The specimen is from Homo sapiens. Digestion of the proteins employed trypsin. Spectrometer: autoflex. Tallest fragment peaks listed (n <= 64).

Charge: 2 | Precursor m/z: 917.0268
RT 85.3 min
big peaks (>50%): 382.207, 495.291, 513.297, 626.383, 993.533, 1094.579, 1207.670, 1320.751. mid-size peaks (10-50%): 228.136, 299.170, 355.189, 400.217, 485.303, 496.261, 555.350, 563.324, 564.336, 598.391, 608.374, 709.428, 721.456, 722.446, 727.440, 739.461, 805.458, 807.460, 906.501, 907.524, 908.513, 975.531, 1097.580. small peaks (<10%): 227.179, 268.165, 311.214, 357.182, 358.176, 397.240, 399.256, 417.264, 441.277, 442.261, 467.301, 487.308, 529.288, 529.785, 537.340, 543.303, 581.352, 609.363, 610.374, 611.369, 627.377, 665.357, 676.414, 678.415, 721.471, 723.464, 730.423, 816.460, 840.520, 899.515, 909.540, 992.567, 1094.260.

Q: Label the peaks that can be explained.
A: y_4+ = 563.32, y_5+ +L = 676.41, y_6+ +E = 805.46, y_7+ +T = 906.50, y_8+ +S = 993.53, y_9+ +T = 1094.58, y_10+ +L = 1207.67, y_11+ +L = 1320.75, b_3+ +ALN = 299.17, b_4+ +T = 400.22, b_5+ +I = 513.30, b_6+ +L = 626.38, b_7+ +L = 739.46, b_8+ +T = 840.52, y_8-H2O+ = 975.53, y_14-NH3++ = 816.46, b_4-H2O+ = 382.21, b_5-H2O+ = 495.29, b_6-H2O+ = 608.37, b_6-NH3+ = 609.36, b_7-H2O+ = 721.46, b_7-NH3+ = 722.45, b_9-H2O+ = 909.54, a_5+ = 485.30, a_6+ = 598.39, precursor-NH3++ = 908.51, int(LNTI) = 442.26

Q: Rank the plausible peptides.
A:
- ALNTILLTSTELFQLR, probability 0.99